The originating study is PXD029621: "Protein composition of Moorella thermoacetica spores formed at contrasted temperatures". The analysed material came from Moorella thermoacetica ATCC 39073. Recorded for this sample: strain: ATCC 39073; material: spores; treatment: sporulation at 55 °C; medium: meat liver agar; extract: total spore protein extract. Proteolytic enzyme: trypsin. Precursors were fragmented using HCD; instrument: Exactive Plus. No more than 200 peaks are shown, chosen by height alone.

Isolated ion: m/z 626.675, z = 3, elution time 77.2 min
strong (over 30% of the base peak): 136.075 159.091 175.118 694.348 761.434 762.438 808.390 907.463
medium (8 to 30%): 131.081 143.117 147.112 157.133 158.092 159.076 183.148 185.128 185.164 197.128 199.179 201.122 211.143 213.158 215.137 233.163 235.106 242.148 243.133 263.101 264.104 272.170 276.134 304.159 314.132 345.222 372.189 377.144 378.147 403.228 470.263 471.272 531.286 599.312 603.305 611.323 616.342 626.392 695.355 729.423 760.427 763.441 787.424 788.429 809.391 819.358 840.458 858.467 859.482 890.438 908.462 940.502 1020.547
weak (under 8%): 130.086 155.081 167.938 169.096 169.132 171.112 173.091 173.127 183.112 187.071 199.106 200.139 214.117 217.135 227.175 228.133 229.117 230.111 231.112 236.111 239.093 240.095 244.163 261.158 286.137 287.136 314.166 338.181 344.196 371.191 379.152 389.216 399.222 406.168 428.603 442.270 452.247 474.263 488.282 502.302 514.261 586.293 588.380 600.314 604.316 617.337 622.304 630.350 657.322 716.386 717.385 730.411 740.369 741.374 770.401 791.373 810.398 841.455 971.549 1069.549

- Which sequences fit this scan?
  QFIVGALELVNYQVER
Confidence: 99%
Next best: none

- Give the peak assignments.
  136.075 Imm-Y, 157.133 internal AL-CO, 158.092 y(1)-NH3+, 175.118 y(1)+, 185.128 internal AL, 185.164 internal IV-CO, 200.139 internal QV-CO, 201.122 internal VE-CO, 213.158 internal IV, 214.117 internal VN, 215.137 internal LE-CO, 228.133 internal QV, 229.117 internal VE, 233.163 internal FI-CO, 242.148 internal GAL, 243.133 internal LE, 261.158 internal FI, 276.134 b(2)+, 287.136 y(2)-NH3+, 304.159 y(2)+, 371.191 internal GALE, 372.189 b(3)-NH3+, 389.216 b(3)+, 403.228 y(3)+, 406.168 internal NYQ, 488.282 b(4)+, 514.261 y(4)-NH3+, 531.286 y(4)+, 599.312 b(6)-NH3+, 600.314 b(6)-NH3+ isotope, 616.342 b(6)+, 694.348 y(5)+, 695.355 y(5)+ isotope, 729.423 b(7)+, 808.390 y(6)+, 809.391 y(6)+ isotope, 810.398 y(6)+ 2nd isotope, 840.458 b(8)-H2O+, 841.455 b(8)-H2O+ isotope, 858.467 b(8)+, 890.438 y(7)-NH3+, 907.463 y(7)+, 908.462 y(7)+ isotope, 971.549 b(9)+, 1020.547 y(8)+